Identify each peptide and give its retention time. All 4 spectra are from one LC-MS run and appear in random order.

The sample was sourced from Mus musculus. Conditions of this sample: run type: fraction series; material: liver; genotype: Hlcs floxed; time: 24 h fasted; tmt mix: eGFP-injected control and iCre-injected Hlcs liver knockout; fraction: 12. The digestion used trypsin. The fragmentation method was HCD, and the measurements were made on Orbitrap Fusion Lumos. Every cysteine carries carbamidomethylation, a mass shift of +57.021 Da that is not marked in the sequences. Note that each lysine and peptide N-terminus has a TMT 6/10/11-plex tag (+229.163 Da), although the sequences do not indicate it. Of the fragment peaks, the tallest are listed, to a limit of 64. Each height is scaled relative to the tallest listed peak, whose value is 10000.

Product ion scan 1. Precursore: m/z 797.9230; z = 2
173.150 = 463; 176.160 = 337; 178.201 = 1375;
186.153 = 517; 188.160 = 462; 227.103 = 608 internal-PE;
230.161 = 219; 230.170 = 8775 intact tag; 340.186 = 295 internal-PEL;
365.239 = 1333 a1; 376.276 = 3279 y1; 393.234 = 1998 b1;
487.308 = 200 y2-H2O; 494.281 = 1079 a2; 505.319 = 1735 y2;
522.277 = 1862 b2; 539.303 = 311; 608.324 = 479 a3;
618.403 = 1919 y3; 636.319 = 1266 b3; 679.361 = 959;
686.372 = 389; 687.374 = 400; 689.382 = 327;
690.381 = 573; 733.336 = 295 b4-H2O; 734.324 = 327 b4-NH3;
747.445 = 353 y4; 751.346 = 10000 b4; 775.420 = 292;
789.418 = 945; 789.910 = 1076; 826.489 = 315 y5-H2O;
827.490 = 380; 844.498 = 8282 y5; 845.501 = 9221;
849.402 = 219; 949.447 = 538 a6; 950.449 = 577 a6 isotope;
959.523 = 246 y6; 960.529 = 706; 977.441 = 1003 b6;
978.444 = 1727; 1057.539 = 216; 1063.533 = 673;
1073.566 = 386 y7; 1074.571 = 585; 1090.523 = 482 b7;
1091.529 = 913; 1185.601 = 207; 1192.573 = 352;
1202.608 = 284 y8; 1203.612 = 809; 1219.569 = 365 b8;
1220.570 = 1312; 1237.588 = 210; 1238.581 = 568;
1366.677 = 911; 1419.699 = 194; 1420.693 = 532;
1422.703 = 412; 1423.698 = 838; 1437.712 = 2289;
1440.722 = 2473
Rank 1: YENDPELEK (0.99)
Eluted at 44.6 min

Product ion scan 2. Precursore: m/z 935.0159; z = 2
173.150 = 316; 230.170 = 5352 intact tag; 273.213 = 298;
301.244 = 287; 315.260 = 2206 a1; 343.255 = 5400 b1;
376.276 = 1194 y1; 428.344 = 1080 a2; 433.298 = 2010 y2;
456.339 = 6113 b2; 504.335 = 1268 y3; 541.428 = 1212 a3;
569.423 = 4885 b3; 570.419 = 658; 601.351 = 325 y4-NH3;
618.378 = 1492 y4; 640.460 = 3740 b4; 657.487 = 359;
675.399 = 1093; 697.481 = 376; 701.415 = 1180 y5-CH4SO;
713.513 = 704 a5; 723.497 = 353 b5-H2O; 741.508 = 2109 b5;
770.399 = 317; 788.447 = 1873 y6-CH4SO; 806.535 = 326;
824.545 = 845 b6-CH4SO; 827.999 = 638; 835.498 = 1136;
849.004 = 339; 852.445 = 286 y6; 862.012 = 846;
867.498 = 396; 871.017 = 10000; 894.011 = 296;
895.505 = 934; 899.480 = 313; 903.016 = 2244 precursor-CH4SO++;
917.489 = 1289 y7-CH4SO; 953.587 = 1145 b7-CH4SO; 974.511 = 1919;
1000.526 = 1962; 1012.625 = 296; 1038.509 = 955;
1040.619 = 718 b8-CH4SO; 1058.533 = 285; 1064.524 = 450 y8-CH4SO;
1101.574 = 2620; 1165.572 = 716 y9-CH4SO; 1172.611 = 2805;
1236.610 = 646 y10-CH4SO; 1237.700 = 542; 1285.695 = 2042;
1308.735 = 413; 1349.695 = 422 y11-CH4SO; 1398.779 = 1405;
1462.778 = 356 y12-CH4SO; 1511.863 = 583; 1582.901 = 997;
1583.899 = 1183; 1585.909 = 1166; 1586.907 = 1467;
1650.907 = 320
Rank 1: LLLATM(ox)ESM(ox)NAGK (0.99)
Eluted at 56.5 min

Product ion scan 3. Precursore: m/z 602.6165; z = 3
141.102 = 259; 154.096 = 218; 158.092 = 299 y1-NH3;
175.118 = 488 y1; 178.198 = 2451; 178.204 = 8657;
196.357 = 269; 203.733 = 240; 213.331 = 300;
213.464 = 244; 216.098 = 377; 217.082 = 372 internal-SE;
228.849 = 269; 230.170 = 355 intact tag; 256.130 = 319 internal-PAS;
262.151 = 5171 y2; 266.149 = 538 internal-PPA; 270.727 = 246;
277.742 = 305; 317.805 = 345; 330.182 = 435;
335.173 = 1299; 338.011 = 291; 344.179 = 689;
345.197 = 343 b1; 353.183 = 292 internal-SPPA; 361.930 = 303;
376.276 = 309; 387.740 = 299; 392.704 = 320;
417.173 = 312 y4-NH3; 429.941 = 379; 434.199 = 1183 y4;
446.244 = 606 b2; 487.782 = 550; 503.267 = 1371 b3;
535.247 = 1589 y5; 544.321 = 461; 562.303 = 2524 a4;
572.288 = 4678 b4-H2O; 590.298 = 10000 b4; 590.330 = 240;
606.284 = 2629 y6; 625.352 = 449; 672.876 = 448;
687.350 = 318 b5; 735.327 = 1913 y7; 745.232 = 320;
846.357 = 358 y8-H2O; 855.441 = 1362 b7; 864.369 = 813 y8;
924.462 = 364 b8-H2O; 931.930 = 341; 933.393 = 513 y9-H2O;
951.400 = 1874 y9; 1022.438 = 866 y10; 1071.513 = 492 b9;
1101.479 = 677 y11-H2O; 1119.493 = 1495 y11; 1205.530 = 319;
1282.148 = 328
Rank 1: DTGSPPASEEATGDSR (0.99)
Eluted at 21.9 min

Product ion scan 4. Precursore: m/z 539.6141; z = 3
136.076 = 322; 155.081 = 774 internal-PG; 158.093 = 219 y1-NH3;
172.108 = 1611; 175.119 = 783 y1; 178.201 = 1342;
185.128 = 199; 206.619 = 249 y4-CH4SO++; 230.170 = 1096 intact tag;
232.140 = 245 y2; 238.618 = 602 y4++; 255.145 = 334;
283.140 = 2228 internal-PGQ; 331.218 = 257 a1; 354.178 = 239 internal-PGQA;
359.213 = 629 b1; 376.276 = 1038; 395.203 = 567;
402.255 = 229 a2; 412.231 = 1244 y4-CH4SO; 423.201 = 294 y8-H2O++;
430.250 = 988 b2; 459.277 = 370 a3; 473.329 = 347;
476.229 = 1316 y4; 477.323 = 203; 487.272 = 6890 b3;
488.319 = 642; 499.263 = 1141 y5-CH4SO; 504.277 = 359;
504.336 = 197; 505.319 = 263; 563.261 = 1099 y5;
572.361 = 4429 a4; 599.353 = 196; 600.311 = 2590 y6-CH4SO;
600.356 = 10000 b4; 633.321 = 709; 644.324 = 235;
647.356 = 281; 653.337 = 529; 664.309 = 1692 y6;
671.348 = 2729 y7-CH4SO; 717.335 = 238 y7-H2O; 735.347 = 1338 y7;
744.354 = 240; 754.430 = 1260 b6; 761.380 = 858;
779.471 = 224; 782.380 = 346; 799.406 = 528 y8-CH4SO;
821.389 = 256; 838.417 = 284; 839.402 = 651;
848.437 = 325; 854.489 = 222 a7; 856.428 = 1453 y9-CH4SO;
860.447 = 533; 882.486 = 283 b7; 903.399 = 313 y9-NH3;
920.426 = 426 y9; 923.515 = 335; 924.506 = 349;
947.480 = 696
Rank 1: EAGLPGQATSPM(ox)GR (0.99)
Eluted at 33.6 min